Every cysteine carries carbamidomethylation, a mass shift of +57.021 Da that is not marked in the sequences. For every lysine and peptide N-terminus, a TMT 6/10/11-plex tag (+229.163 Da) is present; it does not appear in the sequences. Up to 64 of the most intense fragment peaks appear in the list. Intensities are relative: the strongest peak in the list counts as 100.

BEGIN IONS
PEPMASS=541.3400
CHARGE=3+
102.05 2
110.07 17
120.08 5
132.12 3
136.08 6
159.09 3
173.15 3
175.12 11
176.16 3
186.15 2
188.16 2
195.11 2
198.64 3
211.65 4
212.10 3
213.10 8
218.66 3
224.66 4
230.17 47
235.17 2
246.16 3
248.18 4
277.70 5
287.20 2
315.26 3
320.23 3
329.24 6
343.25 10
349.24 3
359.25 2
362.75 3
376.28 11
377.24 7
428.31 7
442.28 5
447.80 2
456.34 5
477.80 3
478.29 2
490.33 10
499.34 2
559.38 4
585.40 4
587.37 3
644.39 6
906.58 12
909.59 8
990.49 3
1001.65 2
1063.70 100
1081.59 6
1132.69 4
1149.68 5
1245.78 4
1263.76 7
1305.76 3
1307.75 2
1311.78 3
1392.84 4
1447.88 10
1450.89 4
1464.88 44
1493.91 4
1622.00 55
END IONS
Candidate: FLMKGPNK, 0.90
Mods: only the fixed ones
Theoretical neutral mass: 1620.9994 Da
Error: -0.8 ppm
Matched intensity: 28%
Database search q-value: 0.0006
Protein's organism: Homo sapiens
Residues the ladder does not order: L2-M3
Labelled peaks:
y1	376.28
y3	587.37
y4	644.39
y5	1001.65
y7	1245.78
b1	377.24
b6	1132.69
y1-17	359.25
a1	349.24
p	1622.00
immonium F	120.08
whole tag	230.17

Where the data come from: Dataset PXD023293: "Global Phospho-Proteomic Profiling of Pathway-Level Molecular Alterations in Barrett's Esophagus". The sample analysed here came from Homo sapiens. Experimental condition: material: esophageal biopsy; multiplexed: Barrett's esophagus, paired adjacent normal and non-Barrett's control biopsies. Digested with trypsin. Spectra from Q Exactive HF-X. These are deconvoluted peaks, so an ion of higher charge, the precursor included, can appear at its 1+ m/z.